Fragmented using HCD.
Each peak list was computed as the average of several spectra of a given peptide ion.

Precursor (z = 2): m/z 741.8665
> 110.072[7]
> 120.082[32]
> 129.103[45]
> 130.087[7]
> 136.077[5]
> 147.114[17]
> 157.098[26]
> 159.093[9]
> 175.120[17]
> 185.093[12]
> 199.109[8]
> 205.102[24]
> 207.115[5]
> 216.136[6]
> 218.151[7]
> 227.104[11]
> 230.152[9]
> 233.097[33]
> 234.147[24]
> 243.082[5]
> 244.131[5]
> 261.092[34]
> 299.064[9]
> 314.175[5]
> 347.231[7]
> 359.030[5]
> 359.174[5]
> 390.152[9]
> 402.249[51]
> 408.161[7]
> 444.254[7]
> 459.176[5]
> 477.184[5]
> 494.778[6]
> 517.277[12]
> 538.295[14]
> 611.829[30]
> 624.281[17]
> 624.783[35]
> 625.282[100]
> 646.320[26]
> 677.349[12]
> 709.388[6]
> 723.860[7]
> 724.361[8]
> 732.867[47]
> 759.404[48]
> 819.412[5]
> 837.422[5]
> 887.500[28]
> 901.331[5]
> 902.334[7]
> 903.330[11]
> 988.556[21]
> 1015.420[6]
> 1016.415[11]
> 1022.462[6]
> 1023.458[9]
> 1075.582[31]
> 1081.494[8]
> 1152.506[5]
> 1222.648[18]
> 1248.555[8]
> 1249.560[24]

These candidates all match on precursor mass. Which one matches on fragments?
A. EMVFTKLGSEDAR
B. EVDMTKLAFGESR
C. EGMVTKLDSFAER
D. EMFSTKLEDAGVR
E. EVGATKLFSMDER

EMFSTKLEDAGVR, candidate D.

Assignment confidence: 0.99
Assignments: y1 at 175.120 | y4 at 402.249 | y5 at 517.277 | y6 at 646.320 | y7 at 759.404 | y8 at 887.500 | y8 2+ at 444.254 | y9 at 988.556 | y9 2+ at 494.778 | y10 at 1075.582 | y10 2+ at 538.295 | y11 at 1222.648 | y11 2+ at 611.829 | y12 2+ at 677.349 | b2 at 261.092 | b3 at 408.161 | b7 at 837.422 | b9 at 1081.494 | b2-H2O at 243.082 | b3-H2O at 390.152 | b4-H2O at 477.184 | b7-H2O at 819.412 | a2 at 233.097 | precursor-H2O 2+ at 732.867 | int. GV-CO at 129.103 | int. GV at 157.098 | int. TK at 230.152 | imm. F at 120.082